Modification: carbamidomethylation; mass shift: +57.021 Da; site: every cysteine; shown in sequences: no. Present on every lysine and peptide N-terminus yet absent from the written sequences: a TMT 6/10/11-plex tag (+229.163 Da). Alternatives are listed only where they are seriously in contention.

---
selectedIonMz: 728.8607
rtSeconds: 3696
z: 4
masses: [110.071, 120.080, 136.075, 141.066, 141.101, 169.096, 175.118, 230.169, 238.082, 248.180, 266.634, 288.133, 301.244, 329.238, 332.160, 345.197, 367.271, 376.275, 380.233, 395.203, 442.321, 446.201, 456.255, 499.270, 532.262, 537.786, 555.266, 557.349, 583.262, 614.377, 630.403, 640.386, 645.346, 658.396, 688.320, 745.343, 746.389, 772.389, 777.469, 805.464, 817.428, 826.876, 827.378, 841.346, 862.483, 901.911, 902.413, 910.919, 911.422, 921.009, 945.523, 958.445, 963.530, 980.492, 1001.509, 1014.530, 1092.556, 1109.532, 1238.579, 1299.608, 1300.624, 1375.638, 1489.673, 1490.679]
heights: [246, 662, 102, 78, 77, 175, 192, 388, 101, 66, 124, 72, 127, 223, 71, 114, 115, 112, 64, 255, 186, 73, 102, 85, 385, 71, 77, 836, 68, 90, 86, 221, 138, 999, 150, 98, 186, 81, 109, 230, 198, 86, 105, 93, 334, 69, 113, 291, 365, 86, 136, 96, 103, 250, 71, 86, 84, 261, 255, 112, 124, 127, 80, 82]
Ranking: {"VIDTFGTEPAYNHEEYATLHGYR": 0.90}
Elemental formula: C129[13C]4H191N32[15N]O41 | Explained intensity: 84% | Cleavages seen: 20 of 22 | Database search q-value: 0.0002 | Observed mass: 2911.414 Da | Order not fixed by the main ion series: P9-A10, G21-Y22
Identified fragments: 175.118 (y1), 395.203 (y3), 532.262 (y4), 266.634 (y4++), 645.346 (y5), 746.389 (y6), 817.428 (y7), 980.492 (y8), 1109.532 (y9), 555.266 (y9++), 1238.579 (y10), 1375.638 (y11), 688.320 (y11++), 1489.673 (y12), 745.343 (y12++), 826.876 (y13++), 910.919 (y15++), 329.238 (b1), 442.321 (b2), 557.349 (b3), 658.396 (b4), 805.464 (b5), 862.483 (b6), 963.530 (b7), 901.911 (y15-H2O++), 902.413 (y15-NH3++), 640.386 (b4-H2O), 945.523 (b7-H2O), 958.445 (b15-NH3++), 301.244 (a1), 630.403 (a4), 777.469 (a5), 141.101 (int PA-CO), 169.096 (int PA), 332.160 (int PAY), 446.201 (int PAYN), 583.262 (int PAYNH), 110.071 (Imm-H), 120.080 (Imm-F), 136.075 (Imm-Y), 230.169 (tag ion), 827.378 (y13++ isotope), 911.422 (y15++ isotope), 1490.679 (y12 isotope)

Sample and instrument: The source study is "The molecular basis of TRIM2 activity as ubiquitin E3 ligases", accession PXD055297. Organisms in this study: Homo sapiens and Mus musculus. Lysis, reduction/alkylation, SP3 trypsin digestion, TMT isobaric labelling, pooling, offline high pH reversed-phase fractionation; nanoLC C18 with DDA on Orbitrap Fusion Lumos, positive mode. The sample: method: TMT isobaric labelling, high pH reversed-phase fractionation, nanoLC-MS/MS DDA; fraction: fraction 10. The enzyme used for digestion was trypsin. The fragments were produced by HCD.